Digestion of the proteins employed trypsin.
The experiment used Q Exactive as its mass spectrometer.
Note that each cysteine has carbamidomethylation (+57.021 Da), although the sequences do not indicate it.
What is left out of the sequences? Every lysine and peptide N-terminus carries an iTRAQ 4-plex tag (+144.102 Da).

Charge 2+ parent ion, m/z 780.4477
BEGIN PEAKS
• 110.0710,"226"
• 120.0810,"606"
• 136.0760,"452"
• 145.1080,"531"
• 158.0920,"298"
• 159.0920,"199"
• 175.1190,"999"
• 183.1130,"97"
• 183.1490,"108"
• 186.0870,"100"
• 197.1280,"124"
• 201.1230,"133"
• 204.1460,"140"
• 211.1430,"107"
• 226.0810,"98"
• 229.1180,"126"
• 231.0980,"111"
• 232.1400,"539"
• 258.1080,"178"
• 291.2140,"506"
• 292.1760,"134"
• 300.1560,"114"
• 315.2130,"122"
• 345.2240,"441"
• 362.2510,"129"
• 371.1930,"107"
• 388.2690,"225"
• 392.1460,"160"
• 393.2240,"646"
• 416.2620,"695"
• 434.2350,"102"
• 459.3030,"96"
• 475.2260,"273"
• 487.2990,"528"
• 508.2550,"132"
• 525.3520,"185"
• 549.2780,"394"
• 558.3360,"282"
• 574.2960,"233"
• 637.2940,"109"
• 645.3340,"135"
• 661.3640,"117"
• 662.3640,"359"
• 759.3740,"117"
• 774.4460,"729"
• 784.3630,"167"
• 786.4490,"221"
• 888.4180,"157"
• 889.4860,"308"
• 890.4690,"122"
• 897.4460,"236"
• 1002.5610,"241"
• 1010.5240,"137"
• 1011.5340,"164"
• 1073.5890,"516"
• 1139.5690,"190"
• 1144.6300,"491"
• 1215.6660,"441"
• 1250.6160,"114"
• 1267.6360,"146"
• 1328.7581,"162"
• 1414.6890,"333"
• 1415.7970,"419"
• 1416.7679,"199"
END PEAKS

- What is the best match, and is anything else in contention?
  SLAAALDILNSATR
Est. probability: 0.99
Alternative assignments: nothing close

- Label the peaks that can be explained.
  {"y1": 175.12, "y7": 774.45, "b3": 416.26, "b1": 232.14, "tag ion": 145.11, "b4": 487.30, "y10": 1073.59, "y11": 1144.63, "y12": 1215.67, "b2": 345.22, "y1-NH3": 158.09, "b5": 558.34, "y9": 1002.56, "a3": 388.27, "b7": 786.45, "y13": 1328.76, "a1": 204.15, "int(LD-CO)": 201.12, "int(LD)": 229.12, "y6": 661.36, "int(ALD)": 300.16, "int(AALD)": 371.19, "y4": 434.24, "a4": 459.30}